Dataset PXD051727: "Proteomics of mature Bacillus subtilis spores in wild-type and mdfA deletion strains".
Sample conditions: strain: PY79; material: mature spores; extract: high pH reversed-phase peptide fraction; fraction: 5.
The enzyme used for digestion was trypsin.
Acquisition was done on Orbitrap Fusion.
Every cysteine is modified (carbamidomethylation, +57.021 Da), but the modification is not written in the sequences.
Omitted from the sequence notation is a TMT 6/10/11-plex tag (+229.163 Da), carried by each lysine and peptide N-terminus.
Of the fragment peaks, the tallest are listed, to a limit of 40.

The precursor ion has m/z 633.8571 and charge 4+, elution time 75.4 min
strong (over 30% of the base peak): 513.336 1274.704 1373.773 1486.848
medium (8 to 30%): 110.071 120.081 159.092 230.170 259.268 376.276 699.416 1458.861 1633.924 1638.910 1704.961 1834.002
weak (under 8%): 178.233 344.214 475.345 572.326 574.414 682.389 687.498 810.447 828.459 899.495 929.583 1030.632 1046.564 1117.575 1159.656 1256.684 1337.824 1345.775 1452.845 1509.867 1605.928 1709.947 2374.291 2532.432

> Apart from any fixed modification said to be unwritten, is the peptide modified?
Nope.

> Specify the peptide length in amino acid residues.
Its length is 15 residues.

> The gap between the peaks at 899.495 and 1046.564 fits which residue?
With a residue mass of 147.068, phenylalanine (F) matches the gap of 147.069.

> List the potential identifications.
NIDKTEDVLFAEWHK
Confidence: 99%

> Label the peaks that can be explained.
m/z 110.071: imm(H)
m/z 120.081: imm(F)
m/z 159.092: imm(W)
m/z 230.170: intact tag
m/z 344.214: b1
m/z 376.276: y1
m/z 513.336: y2
m/z 572.326: b3
m/z 682.389: y3-17
m/z 699.416: y3
m/z 810.447: y4-18
m/z 828.459: y4
m/z 899.495: y5
m/z 929.583: b4
m/z 1030.632: b5
m/z 1046.564: y6
m/z 1256.684: b7-18
m/z 1274.704: b7
m/z 1345.775: a8
m/z 1373.773: b8
m/z 1458.861: a9
m/z 1486.848: b9
m/z 1605.928: a10
m/z 1633.924: b10
m/z 1704.961: b11
m/z 1834.002: b12

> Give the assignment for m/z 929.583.
The signal at m/z 929.583 is annotated b4: the first 4 residues (NIDK), charge 1+.